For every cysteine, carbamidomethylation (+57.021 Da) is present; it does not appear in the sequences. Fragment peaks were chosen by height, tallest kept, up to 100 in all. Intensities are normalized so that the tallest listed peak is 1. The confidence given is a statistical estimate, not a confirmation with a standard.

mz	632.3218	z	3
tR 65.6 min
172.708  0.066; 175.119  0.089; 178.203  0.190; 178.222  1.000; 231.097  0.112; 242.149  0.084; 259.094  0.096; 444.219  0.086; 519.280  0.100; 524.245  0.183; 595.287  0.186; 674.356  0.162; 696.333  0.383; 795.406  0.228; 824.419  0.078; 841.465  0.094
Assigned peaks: y1 +R at 175.119; y4 +AYD at 524.245; y5 +A at 595.287; y6 +T at 696.333; y7 +V at 795.406; y8(2+) +K[GG] at 519.280; b2 +EE at 259.094; a2 at 231.097
Top hit: EEIQSAVTK[GG]VTAAYDR
Est. probability: 90%
Other contenders: nothing close
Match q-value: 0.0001

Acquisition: The sample was prepared from Homo sapiens. Sample conditions: strain: HEK293T; material: cells; genotype: mysterin RING finger mutant (H4014N) overexpression; extract: K-ε-GG ubiquitin remnant peptide enrichment. enzyme=trypsin. Instrument: Orbitrap Fusion Lumos; fragmentation: HCD.